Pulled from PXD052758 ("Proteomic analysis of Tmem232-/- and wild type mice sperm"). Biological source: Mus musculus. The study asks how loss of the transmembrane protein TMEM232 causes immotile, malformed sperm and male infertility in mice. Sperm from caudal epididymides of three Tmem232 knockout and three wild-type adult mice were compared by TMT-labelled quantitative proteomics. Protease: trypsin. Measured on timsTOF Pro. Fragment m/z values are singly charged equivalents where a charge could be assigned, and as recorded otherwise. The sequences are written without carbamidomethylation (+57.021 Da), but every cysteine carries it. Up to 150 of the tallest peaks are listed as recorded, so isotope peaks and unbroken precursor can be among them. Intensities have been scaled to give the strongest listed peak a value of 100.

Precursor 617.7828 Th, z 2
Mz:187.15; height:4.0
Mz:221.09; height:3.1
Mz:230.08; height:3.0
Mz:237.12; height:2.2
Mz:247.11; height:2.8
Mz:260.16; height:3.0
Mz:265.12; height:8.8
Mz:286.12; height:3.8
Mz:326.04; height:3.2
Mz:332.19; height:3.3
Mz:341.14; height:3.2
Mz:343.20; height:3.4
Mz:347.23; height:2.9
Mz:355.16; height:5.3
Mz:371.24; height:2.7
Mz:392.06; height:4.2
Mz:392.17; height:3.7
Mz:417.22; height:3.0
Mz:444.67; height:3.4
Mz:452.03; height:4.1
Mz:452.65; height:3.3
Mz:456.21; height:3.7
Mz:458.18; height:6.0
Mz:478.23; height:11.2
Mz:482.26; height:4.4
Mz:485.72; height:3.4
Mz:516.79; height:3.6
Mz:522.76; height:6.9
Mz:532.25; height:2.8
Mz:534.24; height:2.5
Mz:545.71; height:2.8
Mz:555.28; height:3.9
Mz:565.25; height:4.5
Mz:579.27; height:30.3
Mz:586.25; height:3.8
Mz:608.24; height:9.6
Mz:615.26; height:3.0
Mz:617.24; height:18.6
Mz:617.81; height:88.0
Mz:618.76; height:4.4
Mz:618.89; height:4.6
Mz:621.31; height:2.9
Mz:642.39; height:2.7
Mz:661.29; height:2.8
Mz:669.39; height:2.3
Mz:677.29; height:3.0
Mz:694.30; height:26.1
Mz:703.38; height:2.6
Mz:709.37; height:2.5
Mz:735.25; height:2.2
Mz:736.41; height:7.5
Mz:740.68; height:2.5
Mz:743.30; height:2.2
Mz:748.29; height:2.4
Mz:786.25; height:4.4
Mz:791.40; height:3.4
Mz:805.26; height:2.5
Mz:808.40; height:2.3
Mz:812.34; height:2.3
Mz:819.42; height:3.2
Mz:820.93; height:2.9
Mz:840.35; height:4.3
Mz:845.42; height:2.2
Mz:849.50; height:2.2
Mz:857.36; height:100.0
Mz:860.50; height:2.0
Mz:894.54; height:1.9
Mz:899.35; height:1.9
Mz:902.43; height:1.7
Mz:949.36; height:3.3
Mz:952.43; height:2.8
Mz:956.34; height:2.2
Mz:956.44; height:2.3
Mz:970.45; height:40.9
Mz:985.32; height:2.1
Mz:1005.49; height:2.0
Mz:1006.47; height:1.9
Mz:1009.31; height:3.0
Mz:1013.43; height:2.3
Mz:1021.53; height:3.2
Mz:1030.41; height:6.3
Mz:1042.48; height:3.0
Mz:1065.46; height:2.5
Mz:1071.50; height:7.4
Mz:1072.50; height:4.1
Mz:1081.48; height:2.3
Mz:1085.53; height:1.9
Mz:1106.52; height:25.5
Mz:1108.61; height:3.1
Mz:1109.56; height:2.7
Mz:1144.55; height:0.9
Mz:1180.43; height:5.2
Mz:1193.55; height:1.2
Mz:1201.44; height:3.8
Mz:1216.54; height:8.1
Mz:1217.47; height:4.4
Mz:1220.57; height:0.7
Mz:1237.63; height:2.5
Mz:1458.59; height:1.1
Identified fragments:
y4	478.23
y5 +T	579.27
y6 +D	694.30
y7 +Y	857.36
y8 +I	970.45
y8²⁺	485.72
y9 +T	1071.50
b2 +YT	265.12
y7-NH3	840.35
y8-H2O	952.43
b2-H2O	247.11
a2	237.12
Proposed peptides:
1. YTIYDTSTDR, 99%
Bonds covered: 6 of 9
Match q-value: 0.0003
From protein: Interferon-stimulated gene 20 kDa protein (Isg20, Q9JL16)
Protein's organism: Mus musculus
Observed mass: 1233.551 Da